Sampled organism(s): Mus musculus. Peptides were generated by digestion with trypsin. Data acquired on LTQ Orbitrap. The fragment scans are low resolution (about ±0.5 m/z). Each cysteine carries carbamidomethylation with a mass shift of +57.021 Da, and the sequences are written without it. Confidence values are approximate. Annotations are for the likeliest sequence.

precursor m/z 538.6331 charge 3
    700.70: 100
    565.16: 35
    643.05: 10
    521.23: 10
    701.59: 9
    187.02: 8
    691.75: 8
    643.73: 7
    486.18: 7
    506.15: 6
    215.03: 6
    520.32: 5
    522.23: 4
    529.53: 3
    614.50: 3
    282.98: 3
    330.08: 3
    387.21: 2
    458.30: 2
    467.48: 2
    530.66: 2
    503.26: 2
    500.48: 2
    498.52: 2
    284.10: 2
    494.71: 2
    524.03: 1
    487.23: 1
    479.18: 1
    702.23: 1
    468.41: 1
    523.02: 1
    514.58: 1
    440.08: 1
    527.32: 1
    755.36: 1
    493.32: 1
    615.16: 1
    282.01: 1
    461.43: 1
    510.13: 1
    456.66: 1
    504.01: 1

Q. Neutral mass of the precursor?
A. Taking the proton mass 1.00728 off the m/z and then multiplying by 3 gives 1612.877 Da.

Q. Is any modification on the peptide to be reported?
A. None to report.

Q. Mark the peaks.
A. 187.02 a2 | 215.03 b2 | 330.08 b3 | 486.18 b5 | 487.23 b5 isotope | 565.16 y10++ | 643.05 y12++ | 700.70 y13++

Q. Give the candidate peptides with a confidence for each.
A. DVDGVTDINLGKLVR (prob. 0.99)